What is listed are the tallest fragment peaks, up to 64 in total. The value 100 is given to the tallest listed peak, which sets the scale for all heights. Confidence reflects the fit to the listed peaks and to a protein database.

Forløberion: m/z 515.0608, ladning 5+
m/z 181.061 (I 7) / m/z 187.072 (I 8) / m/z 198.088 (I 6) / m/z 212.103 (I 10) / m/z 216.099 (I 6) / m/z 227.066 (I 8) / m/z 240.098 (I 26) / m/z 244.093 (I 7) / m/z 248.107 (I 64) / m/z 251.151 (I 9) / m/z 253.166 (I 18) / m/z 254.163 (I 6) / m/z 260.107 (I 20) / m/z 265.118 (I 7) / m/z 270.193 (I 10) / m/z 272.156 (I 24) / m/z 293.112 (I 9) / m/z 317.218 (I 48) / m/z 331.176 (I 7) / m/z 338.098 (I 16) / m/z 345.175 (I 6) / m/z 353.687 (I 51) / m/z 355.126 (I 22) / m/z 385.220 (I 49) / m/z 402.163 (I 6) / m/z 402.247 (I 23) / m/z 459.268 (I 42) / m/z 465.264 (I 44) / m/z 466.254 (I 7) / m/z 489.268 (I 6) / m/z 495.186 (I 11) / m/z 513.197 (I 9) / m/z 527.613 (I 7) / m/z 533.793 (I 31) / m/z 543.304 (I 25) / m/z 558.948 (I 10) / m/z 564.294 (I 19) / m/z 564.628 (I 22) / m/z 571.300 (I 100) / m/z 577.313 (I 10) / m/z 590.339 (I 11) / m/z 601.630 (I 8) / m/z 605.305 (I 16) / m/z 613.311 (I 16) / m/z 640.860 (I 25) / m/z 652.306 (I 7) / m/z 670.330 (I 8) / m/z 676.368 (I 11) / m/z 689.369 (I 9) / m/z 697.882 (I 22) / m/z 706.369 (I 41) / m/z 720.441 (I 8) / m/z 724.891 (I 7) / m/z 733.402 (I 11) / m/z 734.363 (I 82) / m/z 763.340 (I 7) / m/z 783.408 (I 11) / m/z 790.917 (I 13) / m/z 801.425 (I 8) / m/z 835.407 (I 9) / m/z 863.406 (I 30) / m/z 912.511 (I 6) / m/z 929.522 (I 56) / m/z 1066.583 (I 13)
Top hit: LRDWYEQDANTLHPRPFDGLK, 99%
Formula: C116H171N33O34 | Theoretical neutral mass: 2570.2666 Da | Intensity explained: 61% | Cleavages seen: 14 of 20 | Source protein: Uncharacterized protein (LtaPh_0305800, A0A640K7D3) | Protein positions: 212-232 | Organism: Leishmania tarentolae | Neutral mass: 2570.268 Da
Labelled peaks:
m/z 181.061 (I 7) ? / m/z 187.072 (I 8) int. DA / m/z 198.088 (I 6) int. NT-H2O / m/z 212.103 (I 10) ? / m/z 216.099 (I 6) int. NT / m/z 227.066 (I 8) ? / m/z 240.098 (I 26) ? / m/z 244.093 (I 7) int. QD / m/z 248.107 (I 64) ? / m/z 251.151 (I 9) int. LH / m/z 253.166 (I 18) b2-NH3+ / m/z 254.163 (I 6) int. PR / m/z 260.107 (I 20) ? / m/z 265.118 (I 7) int. YE-CO / m/z 270.193 (I 10) b2+ / m/z 272.156 (I 24) ? / m/z 293.112 (I 9) int. YE / m/z 317.218 (I 48) y3+ / m/z 331.176 (I 7) ? / m/z 338.098 (I 16) ? / m/z 345.175 (I 6) ? / m/z 353.687 (I 51) ? / m/z 355.126 (I 22) ? / m/z 385.220 (I 49) b3+ / m/z 402.163 (I 6) int. DANT / m/z 402.247 (I 23) ? / m/z 459.268 (I 42) ? / m/z 465.264 (I 44) y8++ / m/z 466.254 (I 7) ? / m/z 489.268 (I 6) y13+++ / m/z 495.186 (I 11) ? / m/z 513.197 (I 9) ? / m/z 527.613 (I 7) y14+++ / m/z 533.793 (I 31) y9++ / m/z 543.304 (I 25) a4+ / m/z 558.948 (I 10) ? / m/z 564.294 (I 19) ? / m/z 564.628 (I 22) ? / m/z 571.300 (I 100) b4+ / m/z 577.313 (I 10) ? / m/z 590.339 (I 11) y10++ / m/z 601.630 (I 8) ? / m/z 605.305 (I 16) ? / m/z 613.311 (I 16) y16+++ / m/z 640.860 (I 25) y11++ / m/z 652.306 (I 7) ? / m/z 670.330 (I 8) int. PRPFDG / m/z 676.368 (I 11) y6+ / m/z 689.369 (I 9) y12-NH3++ / m/z 697.882 (I 22) y12++ / m/z 706.369 (I 41) a5+ / m/z 720.441 (I 8) ? / m/z 724.891 (I 7) y13-NH3++ / m/z 733.402 (I 11) y13++ / m/z 734.363 (I 82) b5+ / m/z 763.340 (I 7) ? / m/z 783.408 (I 11) ? / m/z 790.917 (I 13) y14++ / m/z 801.425 (I 8) ? / m/z 835.407 (I 9) a6+ / m/z 863.406 (I 30) b6+ / m/z 912.511 (I 6) ? / m/z 929.522 (I 56) y8+ / m/z 1066.583 (I 13) y9+

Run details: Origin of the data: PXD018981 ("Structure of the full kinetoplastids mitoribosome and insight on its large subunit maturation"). Species in the dataset: Leishmania tarentolae and Trypanosoma cruzi cruzi. The peptides result from digestion with trypsin. Acquired on Q Exactive.